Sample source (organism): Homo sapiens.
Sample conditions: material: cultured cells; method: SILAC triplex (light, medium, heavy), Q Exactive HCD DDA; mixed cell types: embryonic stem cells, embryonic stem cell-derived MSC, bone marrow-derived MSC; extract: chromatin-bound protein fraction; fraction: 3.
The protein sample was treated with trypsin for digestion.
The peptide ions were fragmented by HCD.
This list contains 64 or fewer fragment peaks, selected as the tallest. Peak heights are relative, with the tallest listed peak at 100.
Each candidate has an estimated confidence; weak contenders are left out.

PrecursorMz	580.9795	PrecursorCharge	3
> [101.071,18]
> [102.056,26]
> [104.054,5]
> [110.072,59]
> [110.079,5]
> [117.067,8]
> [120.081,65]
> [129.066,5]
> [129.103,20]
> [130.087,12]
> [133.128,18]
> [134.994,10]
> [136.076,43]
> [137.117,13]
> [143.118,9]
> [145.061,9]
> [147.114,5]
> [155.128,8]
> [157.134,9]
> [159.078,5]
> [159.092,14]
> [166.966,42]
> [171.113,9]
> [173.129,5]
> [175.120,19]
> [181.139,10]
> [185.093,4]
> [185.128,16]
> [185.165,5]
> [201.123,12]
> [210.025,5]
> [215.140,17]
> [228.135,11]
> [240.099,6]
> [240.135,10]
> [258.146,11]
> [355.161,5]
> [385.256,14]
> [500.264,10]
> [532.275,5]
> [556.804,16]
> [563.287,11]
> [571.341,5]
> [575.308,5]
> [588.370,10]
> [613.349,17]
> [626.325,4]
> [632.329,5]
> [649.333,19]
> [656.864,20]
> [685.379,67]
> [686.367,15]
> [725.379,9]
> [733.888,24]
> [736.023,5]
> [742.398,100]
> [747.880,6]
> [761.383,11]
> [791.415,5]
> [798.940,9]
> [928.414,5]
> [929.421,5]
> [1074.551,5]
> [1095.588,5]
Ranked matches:
- SGLNGSILAEREEPLR (confidence 0.99)
Modifications: none
Chemical formula: C73H125N23O26
Calculated monoisotopic mass: 1739.9166 Da
Precursor mass error: +0.0 ppm
Source protein: Centromere protein N (CENPN, Q96H22)
Position in protein: 277-292
Protein's organism: Homo sapiens
Measured neutral mass: 1739.917 Da
Stretches of unproven order: S1-G2, A9-E13, P14-L15
Peak identities:
> [101.071,18] <?>
> [102.056,26] <imm. E>
> [104.054,5] <?>
> [110.072,59] <?>
> [110.079,5] <?>
> [117.067,8] <a2+>
> [120.081,65] <?>
> [129.066,5] <?>
> [129.103,20] <?>
> [130.087,12] <?>
> [133.128,18] <?>
> [134.994,10] <?>
> [136.076,43] <?>
> [137.117,13] <?>
> [143.118,9] <?>
> [145.061,9] <b2+>
> [147.114,5] <?>
> [155.128,8] <?>
> [157.134,9] <?>
> [159.078,5] <?>
> [159.092,14] <?>
> [166.966,42] <?>
> [171.113,9] <?>
> [173.129,5] <?>
> [175.120,19] <y1+>
> [181.139,10] <?>
> [185.093,4] <?>
> [185.128,16] <?>
> [185.165,5] <?>
> [201.123,12] <?>
> [210.025,5] <?>
> [215.140,17] <?>
> [228.135,11] <?>
> [240.099,6] <?>
> [240.135,10] <b3-H2O+>
> [258.146,11] <b3+>
> [355.161,5] <b4-NH3+>
> [385.256,14] <y3+>
> [500.264,10] <y8++>
> [532.275,5] <?>
> [556.804,16] <y9++>
> [563.287,11] <?>
> [571.341,5] <?>
> [575.308,5] <parent-NH3+++>
> [588.370,10] <?>
> [613.349,17] <y10++>
> [626.325,4] <y5-NH3+>
> [632.329,5] <?>
> [649.333,19] <?>
> [656.864,20] <y11++>
> [685.379,67] <y12++>
> [686.367,15] <?>
> [725.379,9] <b8-NH3+>
> [733.888,24] <y13-NH3++>
> [736.023,5] <?>
> [742.398,100] <b8+>
> [747.880,6] <?>
> [761.383,11] <?>
> [791.415,5] <?>
> [798.940,9] <y14++>
> [928.414,5] <?>
> [929.421,5] <?>
> [1074.551,5] <?>
> [1095.588,5] <y9-NH3+>